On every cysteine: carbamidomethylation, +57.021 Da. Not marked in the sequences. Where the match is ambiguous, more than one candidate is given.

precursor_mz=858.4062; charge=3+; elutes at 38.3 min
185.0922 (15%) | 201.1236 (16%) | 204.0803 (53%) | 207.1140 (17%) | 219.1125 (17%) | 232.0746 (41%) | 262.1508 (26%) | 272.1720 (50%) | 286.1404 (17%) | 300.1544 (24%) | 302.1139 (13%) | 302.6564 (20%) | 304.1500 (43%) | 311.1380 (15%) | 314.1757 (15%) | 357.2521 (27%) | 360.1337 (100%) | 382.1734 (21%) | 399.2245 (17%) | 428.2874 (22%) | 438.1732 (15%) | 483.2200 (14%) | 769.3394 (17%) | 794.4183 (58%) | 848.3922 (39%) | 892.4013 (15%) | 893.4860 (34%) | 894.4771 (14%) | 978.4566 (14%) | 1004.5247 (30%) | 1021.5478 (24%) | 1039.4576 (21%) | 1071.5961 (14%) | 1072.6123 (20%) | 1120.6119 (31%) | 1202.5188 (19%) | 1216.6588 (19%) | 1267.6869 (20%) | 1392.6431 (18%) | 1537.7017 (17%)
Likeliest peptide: SGSTSVVAFVTPTHYFIANCGDSR [90%]
Mods: only the fixed ones
Formula: C112H169N31O37S
Calculated mass: 2572.2016 Da
Matched intensity: 13%
Backbone bonds with an ion: 6 of 23
Protein match: Protein phosphatase 1b (EmuJ_001088700, A0A068YIP0)
Location: 125-148
Observed mass: 2572.197 Da
Matched peaks:
185.0922 (15%) ? | 201.1236 (16%) ? | 204.0803 (53%) ? | 207.1140 (17%) ? | 219.1125 (17%) ? | 232.0746 (41%) ? | 262.1508 (26%) y2 | 272.1720 (50%) ? | 286.1404 (17%) ? | 300.1544 (24%) ? | 302.1139 (13%) ? | 302.6564 (20%) ? | 304.1500 (43%) ? | 311.1380 (15%) ? | 314.1757 (15%) ? | 357.2521 (27%) ? | 360.1337 (100%) ? | 382.1734 (21%) ? | 399.2245 (17%) ? | 428.2874 (22%) ? | 438.1732 (15%) ? | 483.2200 (14%) ? | 769.3394 (17%) y13++ | 794.4183 (58%) ? | 848.3922 (39%) ? | 892.4013 (15%) y8 | 893.4860 (34%) ? | 894.4771 (14%) ? | 978.4566 (14%) y17++ | 1004.5247 (30%) ? | 1021.5478 (24%) ? | 1039.4576 (21%) y9 | 1071.5961 (14%) ? | 1072.6123 (20%) ? | 1120.6119 (31%) ? | 1202.5188 (19%) y10 | 1216.6588 (19%) ? | 1267.6869 (20%) ? | 1392.6431 (18%) ? | 1537.7017 (17%) y13
Looks chimeric with: CAQMWDLASNQFVQVGGHDAPIK (3+), giving b2 232.07, y3 357.25, b3 360.13, y4 428.29, y8 794.42, y9 893.49, y10 1021.55, y11 1120.61, y12 1267.69

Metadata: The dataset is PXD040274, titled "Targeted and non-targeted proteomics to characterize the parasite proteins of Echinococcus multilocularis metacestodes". Sampled organism(s): Echinococcus multilocularis. Recorded for this sample: material: metacestode vesicle tissue; method: nanoLC C18, Q Exactive, data-dependent label-free. The proteins were cleaved with trypsin. Acquired with HCD fragmentation.